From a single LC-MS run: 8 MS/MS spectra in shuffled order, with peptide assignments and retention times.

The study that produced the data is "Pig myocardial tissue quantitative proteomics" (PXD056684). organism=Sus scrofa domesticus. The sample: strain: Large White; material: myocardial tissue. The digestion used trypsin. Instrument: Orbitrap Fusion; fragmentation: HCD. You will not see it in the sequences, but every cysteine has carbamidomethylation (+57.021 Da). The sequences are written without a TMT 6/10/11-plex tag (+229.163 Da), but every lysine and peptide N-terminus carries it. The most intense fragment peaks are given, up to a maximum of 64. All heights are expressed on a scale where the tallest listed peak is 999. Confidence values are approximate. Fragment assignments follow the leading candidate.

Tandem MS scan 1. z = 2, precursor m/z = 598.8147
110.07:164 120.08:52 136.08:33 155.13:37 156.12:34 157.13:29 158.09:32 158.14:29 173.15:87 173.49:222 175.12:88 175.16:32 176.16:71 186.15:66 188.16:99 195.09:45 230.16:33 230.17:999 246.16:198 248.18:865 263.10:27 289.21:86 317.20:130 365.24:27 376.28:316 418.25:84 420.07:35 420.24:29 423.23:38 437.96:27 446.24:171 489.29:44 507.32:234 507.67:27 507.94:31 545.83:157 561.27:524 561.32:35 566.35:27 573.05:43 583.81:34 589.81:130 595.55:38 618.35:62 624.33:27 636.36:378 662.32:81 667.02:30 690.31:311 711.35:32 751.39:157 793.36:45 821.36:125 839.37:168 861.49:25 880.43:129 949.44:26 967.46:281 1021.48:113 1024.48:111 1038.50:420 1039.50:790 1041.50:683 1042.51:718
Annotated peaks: 230.17 tag ion, 561.27 b3, 636.36 y5, 446.24 b2, 110.07 H immonium, 751.39 y6, 589.81 prec-H2O++, 317.20 b1, 880.43 y7, 175.12 y1, 289.21 a1, 418.25 a2, 158.09 y1-NH3
Rank 1: SEDQHPVR
Posterior probability: 90%
Lower-ranked matches: none in contention
Retention time: 24.9 min

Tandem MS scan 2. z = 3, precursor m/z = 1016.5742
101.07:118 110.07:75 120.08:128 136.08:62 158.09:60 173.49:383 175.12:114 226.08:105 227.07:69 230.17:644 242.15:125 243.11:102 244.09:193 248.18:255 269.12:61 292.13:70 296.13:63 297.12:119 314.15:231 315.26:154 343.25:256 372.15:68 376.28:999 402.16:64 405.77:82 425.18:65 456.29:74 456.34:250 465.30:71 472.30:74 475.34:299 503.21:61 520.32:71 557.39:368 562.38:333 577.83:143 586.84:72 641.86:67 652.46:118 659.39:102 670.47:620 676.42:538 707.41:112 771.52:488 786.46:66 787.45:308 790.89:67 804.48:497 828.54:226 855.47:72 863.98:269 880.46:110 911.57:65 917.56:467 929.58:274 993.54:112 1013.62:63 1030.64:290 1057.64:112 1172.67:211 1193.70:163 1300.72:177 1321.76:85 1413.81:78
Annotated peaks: 376.28 y1, 230.17 tag ion, 670.47 b4, 676.42 y4, 804.48 y5, 771.52 b5, 917.56 y6, 557.39 b3, 562.38 y3, 787.45 y5-NH3, 475.34 y2, 1030.64 y7, 929.58 b7, 343.25 b1, 456.34 b2, 314.15 int(QNA), 828.54 b6, 1172.67 b9, 244.09 int(QD), 1300.72 b10, 1193.70 y8, 315.26 a1, 242.15 int(QI), 652.46 b4-H2O, 101.07 Q immonium, 1057.64 b8, 243.11 int(QN), 659.39 y4-NH3, 1321.76 y9, 1413.81 b11, 292.13 int(QY), 372.15 int(QDQ), 786.46 y5-H2O, 911.57 b7-H2O, 402.16 int(GTQD), 1013.62 y7-NH3, 136.08 Y immonium
Rank 1: IITITGTQDQIQNAQYLLQNSVK
Posterior probability: 99%
Lower-ranked matches: none in contention
Retention time: 240.6 min

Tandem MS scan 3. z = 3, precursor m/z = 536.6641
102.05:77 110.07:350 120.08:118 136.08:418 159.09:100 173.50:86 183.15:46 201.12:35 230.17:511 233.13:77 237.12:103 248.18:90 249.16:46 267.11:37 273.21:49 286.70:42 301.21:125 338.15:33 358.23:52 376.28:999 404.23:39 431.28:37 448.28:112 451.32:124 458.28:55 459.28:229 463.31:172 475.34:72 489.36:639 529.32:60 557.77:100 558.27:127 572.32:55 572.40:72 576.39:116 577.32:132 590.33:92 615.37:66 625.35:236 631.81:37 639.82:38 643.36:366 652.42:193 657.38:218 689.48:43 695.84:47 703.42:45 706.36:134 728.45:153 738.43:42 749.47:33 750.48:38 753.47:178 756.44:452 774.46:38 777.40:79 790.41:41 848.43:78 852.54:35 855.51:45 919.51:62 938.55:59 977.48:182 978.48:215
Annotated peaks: 376.28 y1, 489.36 y2, 230.17 tag ion, 756.44 b6, 136.08 Y immonium, 643.36 b5, 625.35 b5-H2O, 459.28 b3, 652.42 y3, 753.47 y4, 728.45 a6, 301.21 b1, 615.37 a5, 938.55 b8-H2O, 358.23 b2, 273.21 a1, 855.51 b7, 738.43 b6-H2O, 431.28 a3, 201.12 int(SL), 852.54 y5
Rank 1: AGTPSLVTYLK
Posterior probability: 99%
Lower-ranked matches: none in contention
Apparently also in the isolation window: AFEEAAEHFQPYIK (4+, m/z 535.29): 448.28 b2, 577.32 b3, 706.36 b4, 749.47 y4, 777.40 b5, 848.43 b6, 977.48 b7
Retention time: 136.9 min

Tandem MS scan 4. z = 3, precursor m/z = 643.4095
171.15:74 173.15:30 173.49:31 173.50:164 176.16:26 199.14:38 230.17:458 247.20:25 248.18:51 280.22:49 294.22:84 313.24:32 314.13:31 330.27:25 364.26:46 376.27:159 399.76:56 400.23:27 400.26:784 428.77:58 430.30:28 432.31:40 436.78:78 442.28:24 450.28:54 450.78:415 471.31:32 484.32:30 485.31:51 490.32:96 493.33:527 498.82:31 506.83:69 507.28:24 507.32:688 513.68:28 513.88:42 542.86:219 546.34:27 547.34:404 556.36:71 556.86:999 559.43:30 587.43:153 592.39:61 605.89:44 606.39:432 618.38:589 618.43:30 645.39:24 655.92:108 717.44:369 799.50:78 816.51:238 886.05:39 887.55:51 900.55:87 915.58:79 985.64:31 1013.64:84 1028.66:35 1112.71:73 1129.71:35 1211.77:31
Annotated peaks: 556.86 b6++, 400.26 b3++, 507.32 b5++, 618.38 y4, 230.17 tag ion, 606.39 b7++, 450.78 b4++, 547.34 y3, 717.44 y5, 816.51 y6, 376.27 y1, 587.43 b1, 655.92 b8++, 490.32 y2, 900.55 b4, 294.22 b1++, 1013.64 b5, 915.58 y7, 799.50 b3, 171.15 int(VV-CO), 1112.71 b6, 556.36 y9-H2O++, 199.14 int(VV), 1028.66 y8, 1129.71 y9, 985.64 a5, 314.13 int(PDT), 1211.77 b7, 559.43 a1
Rank 1: KPDTIVVVAGNK
Posterior probability: 99%
Lower-ranked matches: none in contention
Retention time: 80.4 min

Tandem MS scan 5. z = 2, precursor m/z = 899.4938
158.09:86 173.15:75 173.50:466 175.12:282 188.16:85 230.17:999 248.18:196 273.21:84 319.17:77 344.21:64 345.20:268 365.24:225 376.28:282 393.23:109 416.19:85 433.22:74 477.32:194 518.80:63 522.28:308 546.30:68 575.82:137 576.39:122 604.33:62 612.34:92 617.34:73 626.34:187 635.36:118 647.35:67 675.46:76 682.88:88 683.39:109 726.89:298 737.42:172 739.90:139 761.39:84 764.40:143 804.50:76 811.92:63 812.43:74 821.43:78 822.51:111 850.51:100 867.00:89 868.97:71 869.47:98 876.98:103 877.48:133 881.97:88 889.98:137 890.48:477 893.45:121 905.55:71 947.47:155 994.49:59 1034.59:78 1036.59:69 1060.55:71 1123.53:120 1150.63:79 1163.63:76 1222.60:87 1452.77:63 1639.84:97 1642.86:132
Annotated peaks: 230.17 tag ion, 522.28 b2, 376.28 y1, 365.24 a1, 477.32 y2, 764.40 b4, 576.39 y3, 893.45 b5, 1123.53 b7, 635.36 b3, 393.23 b1, 1222.60 b8, 1034.59 y7, 675.46 y4, 1163.63 y8, 804.50 y5, 905.55 y6, 994.49 b6
Rank 1: YEIEETEVVTK
Posterior probability: 99%
Lower-ranked matches: none in contention
Retention time: 103.3 min

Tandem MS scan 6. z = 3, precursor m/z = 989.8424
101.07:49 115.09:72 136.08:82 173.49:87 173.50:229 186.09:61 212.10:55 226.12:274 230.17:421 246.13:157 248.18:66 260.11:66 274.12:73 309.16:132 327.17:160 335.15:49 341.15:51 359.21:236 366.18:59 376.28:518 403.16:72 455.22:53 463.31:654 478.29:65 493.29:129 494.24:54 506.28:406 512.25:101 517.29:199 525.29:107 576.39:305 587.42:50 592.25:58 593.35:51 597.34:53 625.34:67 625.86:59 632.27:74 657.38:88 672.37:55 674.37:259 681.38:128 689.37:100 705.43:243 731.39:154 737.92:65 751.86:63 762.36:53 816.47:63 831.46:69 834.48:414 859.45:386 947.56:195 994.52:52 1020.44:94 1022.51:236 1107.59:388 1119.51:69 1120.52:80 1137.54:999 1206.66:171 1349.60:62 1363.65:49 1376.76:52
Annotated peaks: 1137.54 b8, 463.31 y2, 376.28 y1, 230.17 tag ion, 834.48 y5, 506.28 b2, 1107.59 y7, 859.45 b6, 576.39 y3, 226.12 int(PQ), 674.37 b4, 705.43 y4, 359.21 b1, 1022.51 b7, 947.56 y6, 1206.66 y8, 327.17 int(PQT), 246.13 int(CI-CO), 731.39 b5, 309.16 int(PQT-H2O), 512.25 int(PQTGAG), 136.08 Y immonium, 1120.52 b8-NH3, 632.27 int(PAGQYD), 274.12 int(CI), 403.16 int(CIE), 831.46 a6, 260.11 int(VC), 478.29 a2, 816.47 y5-H2O, 186.09 int(GQ), 455.22 int(PQTGA), 1376.76 y10, 994.52 a7, 341.15 int(DPQ), 101.07 Q immonium
Rank 1: EFPAGQYDPQTGAGLVCIEELSK
Posterior probability: 99%
Lower-ranked matches: none in contention
Retention time: 213.7 min

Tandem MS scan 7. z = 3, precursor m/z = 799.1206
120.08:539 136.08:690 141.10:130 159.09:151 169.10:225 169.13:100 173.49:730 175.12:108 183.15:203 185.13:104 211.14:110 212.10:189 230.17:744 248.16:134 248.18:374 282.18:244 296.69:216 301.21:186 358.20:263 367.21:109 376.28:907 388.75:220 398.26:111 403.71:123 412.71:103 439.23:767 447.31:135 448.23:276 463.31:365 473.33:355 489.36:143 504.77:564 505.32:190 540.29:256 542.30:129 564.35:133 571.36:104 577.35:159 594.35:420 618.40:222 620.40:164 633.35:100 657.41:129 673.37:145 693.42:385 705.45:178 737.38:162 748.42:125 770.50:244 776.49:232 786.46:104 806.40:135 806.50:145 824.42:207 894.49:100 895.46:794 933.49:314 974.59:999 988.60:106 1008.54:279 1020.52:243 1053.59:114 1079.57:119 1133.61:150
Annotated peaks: 974.59 y7, 376.28 y1, 895.46 b6, 230.17 tag ion, 136.08 Y immonium, 594.35 y3, 693.42 y4, 463.31 y2, 1008.54 b7, 282.18 int(ALP), 824.42 b5, 737.38 b4, 577.35 b3, 806.50 y5, 806.40 b5-H2O, 1079.57 b8
Rank 1: YAICSALAASALPALVMSK
Posterior probability: 99%
Lower-ranked matches: none in contention
Apparently also in the isolation window: APPPIAYNPLLSPFFPQAAR (3+, m/z 799.45): 175.12 y1, 398.26 b2, 542.30 y5, 705.45 b5, 776.49 b6, 933.49 y8, 1020.52 y9, 1053.59 b8, 1133.61 y10
Retention time: 271.8 min

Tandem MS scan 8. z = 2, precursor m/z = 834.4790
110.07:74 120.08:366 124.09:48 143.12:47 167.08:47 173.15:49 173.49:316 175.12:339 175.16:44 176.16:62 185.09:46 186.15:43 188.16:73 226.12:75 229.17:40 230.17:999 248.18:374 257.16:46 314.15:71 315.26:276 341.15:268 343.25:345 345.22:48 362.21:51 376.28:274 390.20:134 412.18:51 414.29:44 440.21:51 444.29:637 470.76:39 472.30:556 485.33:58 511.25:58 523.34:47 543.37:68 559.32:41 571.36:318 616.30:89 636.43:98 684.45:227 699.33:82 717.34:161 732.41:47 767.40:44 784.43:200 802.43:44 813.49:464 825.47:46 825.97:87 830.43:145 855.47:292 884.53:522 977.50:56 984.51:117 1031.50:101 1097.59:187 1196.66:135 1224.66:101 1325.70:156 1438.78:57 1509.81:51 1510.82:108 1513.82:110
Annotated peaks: 230.17 tag ion, 444.29 y4, 472.30 b2, 884.53 b6, 813.49 b5, 343.25 b1, 175.12 y1, 571.36 b3, 855.47 y8, 315.26 a1, 341.15 int(PQD), 684.45 b4, 784.43 y7, 1097.59 y10, 1325.70 y12, 1196.66 y11, 984.51 y9, 1224.66 b9, 825.97 prec-NH3++, 226.12 int(PQ), 543.37 a3, 511.25 int(PQDVA), 440.21 int(PQDV), 412.18 int(APQD), 345.22 y3, 257.16 y2-NH3, 825.47 prec-H2O++, 767.40 y7-NH3, 559.32 y5
Rank 1: LEVLEAPQDVAVR
Posterior probability: 99%
Lower-ranked matches: none in contention
Retention time: 143.1 min